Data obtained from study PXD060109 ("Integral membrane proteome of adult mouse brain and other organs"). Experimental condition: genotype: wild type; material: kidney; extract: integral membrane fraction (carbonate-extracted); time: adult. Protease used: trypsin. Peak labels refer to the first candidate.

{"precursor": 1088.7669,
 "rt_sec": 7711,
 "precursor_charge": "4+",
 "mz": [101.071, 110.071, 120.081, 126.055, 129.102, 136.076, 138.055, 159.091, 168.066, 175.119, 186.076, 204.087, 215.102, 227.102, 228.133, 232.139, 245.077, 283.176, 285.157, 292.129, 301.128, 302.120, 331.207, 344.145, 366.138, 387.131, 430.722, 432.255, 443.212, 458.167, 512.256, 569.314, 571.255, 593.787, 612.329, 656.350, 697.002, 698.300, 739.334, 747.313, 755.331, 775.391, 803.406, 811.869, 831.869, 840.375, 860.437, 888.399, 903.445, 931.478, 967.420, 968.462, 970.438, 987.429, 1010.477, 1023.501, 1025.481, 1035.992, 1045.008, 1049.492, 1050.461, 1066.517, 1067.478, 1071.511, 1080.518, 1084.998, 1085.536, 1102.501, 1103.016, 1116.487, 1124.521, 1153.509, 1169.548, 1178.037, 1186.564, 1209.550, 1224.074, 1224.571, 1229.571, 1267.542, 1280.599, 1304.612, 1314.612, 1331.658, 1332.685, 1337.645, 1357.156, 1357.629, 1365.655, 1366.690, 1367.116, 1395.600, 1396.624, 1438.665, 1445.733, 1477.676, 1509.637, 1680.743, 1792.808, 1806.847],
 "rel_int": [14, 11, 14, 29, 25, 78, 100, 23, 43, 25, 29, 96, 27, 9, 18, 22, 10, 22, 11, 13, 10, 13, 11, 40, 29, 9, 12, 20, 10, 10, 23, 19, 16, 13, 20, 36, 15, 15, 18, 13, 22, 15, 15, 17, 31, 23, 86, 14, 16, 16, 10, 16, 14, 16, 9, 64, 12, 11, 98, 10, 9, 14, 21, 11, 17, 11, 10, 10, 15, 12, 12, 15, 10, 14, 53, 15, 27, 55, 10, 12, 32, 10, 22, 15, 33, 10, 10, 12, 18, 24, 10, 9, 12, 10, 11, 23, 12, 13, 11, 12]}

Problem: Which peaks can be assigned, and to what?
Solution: {"y18^2": 1045.008, "y8": 860.437, "immonium Y": 136.076, "y9": 1023.501, "y21^2 13C": 1224.571, "y10": 1186.564, "b3": 344.145, "y6": 656.350, "y22^2": 1280.599, "b14-NH3^2": 831.869, "y21^2": 1224.074, "b2": 215.102, "y1": 175.119, "y12": 1477.676, "b14^2": 840.375, "y9^2": 512.256, "immonium W": 159.091, "int PGK": 283.176, "b12^2": 755.331, "y2": 232.139, "y11": 1314.612, "y4": 432.255, "int PGKSEI": 612.329, "y5": 569.314, "y24^2": 1365.655, "y12^2": 739.334, "int NL": 228.133, "b13^2": 811.869, "b21^2": 1209.550, "y18^3": 697.002, "y7": 803.406, "b9": 1153.509, "b11^2": 698.300, "b15-NH3^2": 888.399, "immonium Q": 101.071, "immonium F": 120.081, "y10^2": 593.787, "int YQ": 292.129, "y8^2": 430.722, "y15": 1806.847, "b12": 1509.637, "b10": 1267.542, "y5^2": 285.157, "immonium H": 110.071, "y3": 331.207, "y18-H2O^2": 1035.992, "b15": 1792.808, "b4": 443.212, "y24-NH3^2": 1357.156, "int DE": 245.077, "b8": 967.420, "int NW": 301.128, "y10-NH3": 1169.548, "b11": 1395.600, "b17^2": 1010.477}

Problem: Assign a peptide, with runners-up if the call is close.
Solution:
1. VDEVNWSHWNQNLGIINEDPGKSEIYQYYGFSHTVGR (confidence 99%)

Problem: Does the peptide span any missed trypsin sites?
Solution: 1, after K22.